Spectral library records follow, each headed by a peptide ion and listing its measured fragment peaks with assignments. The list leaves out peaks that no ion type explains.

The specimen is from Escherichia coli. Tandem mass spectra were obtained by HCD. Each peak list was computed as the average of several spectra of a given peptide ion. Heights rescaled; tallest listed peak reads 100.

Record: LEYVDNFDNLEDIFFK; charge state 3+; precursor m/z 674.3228
147.113 -> 35 y1
201.124 -> 12 int. DI-CO
215.140 -> 81 a2
229.119 -> 12 int. DI
230.078 -> 29 int. DN
235.145 -> 35 int. YV-CO
243.134 -> 100 b2
245.078 -> 13 int. ED
261.159 -> 17 int. IF
263.140 -> 15 int. YV
294.182 -> 61 y2
376.188 -> 21 int. DIF
378.166 -> 13 int. YVD
406.198 -> 49 b3
441.251 -> 60 y3
505.267 -> 8 b4
554.335 -> 34 y4
620.293 -> 13 b5
669.362 -> 47 y5
717.317 -> 14 b6-NH3
734.343 -> 15 b6
798.405 -> 74 y6
911.492 -> 23 y7
1025.529 -> 19 y8
Reliability: firm, 99%

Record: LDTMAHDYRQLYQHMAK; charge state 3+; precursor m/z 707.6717
201.124 -> 29 a2
218.150 -> 38 y2
229.117 -> 54 b2
330.172 -> 39 b3
335.158 -> 100 b6^2+
349.191 -> 30 y3
486.257 -> 22 y4
669.342 -> 49 y10^2+
795.390 -> 47 y12^2+
818.372 -> 23 b13^2+
818.878 -> 27 b13^2+ iso1
830.890 -> 52 y13^2+
946.932 -> 22 y15^2+
Reliability: firm, 99%

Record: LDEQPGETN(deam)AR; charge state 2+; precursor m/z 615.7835
86.097 -> 29 imm(L/I)
101.071 -> 12 imm(Q)
102.055 -> 10 imm(E)
175.119 -> 13 y1
189.087 -> 7 int. TN(deam)-CO
201.123 -> 13 a2
217.082 -> 7 int. TN(deam)
229.118 -> 35 b2
240.098 -> 17 int. EQ-H2O
245.077 -> 11 int. DE
246.156 -> 73 y2
258.108 -> 14 int. EQ
358.160 -> 18 b3
361.183 -> 8 y3
373.134 -> 8 int. DEQ
373.178 -> 11 y7^2+
428.202 -> 6 y8-H2O^2+
462.231 -> 11 y4
486.219 -> 5 b4
648.294 -> 8 y6
745.347 -> 100 y7
856.380 -> 6 y8-NH3
873.406 -> 4 y8
1002.449 -> 5 y9
1117.471 -> 4 y10
Reliability: firm, 99%